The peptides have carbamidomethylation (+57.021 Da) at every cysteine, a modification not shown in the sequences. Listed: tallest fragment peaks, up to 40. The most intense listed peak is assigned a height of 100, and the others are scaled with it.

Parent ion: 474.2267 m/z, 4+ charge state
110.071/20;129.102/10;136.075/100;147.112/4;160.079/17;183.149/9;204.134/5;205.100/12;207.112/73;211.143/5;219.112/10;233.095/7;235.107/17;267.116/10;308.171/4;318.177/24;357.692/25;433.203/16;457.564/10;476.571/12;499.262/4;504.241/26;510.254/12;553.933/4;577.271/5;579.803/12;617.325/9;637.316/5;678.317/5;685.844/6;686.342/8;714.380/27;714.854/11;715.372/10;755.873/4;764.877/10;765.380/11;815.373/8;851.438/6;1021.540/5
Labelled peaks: 147.112 (y1), 204.134 (y2), 318.177 (y4), 433.203 (y5), 504.241 (y6), 617.325 (y7), 714.380 (y8), 357.692 (y8²⁺), 851.438 (y9), 1021.540 (y11), 579.803 (y12²⁺), 637.316 (y13²⁺), 685.844 (y14²⁺), 457.564 (y14³⁺), 476.571 (y15³⁺), 764.877 (y16²⁺), 510.254 (y16³⁺), 553.933 (y17³⁺), 235.107 (b2), 129.102 (y1-H2O), 755.873 (y16-H2O²⁺), 207.112 (a2), 183.149 (int PL-CO), 205.100 (int MT-CO), 211.143 (int PL), 233.095 (int MT), 308.171 (int HGI), 110.071 (imm. H), 136.075 (imm. Y), 686.342 (y14²⁺ M+1), 765.380 (y16²⁺ M+1)
Top hit: AYMTGPDHGIHPLAN(+0.98)GGGK
Match confidence: firm, 99%
Other contenders: none
Calculated monoisotopic mass: 1892.8839 Da
Matched intensity: 86%
Neutral mass: 1892.878 Da

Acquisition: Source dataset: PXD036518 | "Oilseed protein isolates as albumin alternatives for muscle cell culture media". Experimental condition: organism: Brassica napus; material: rapeseed protein isolate; extract: alkaline extraction, acid precipitation, soluble at pH 7.2, ultrafiltration 3 kDa. Enzyme used for proteolysis: trypsin. Instrument: Orbitrap Exploris 480 (fragmentation by HCD).